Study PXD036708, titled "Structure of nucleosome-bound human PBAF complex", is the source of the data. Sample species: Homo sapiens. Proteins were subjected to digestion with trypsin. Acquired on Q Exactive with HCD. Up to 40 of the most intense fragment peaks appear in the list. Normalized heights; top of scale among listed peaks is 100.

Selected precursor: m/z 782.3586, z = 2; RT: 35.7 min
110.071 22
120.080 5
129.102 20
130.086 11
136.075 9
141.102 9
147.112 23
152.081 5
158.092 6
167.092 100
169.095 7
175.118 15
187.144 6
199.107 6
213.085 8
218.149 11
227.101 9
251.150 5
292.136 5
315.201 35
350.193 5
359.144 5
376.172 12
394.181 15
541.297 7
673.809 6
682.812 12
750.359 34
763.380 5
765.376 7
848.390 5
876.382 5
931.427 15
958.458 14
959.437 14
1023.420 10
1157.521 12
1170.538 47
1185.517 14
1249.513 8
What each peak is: 175.118 [y1 +R], 958.458 [y8], 1170.538 [y10 +PD], 682.812 [y11++ +H[Carbamidomethyl]], 394.181 [b3 +AQH[Carbamidomethyl]], 158.092 [y1-NH3], 673.809 [y11-H2O++], 376.172 [b3-H2O], 110.071 [immonium H], 120.080 [immonium F], 136.075 [immonium Y]
Ranking:
* AQH[Carbamidomethyl]PDYSFGELSR | 40%
Precursor neutral mass: 1562.703 Da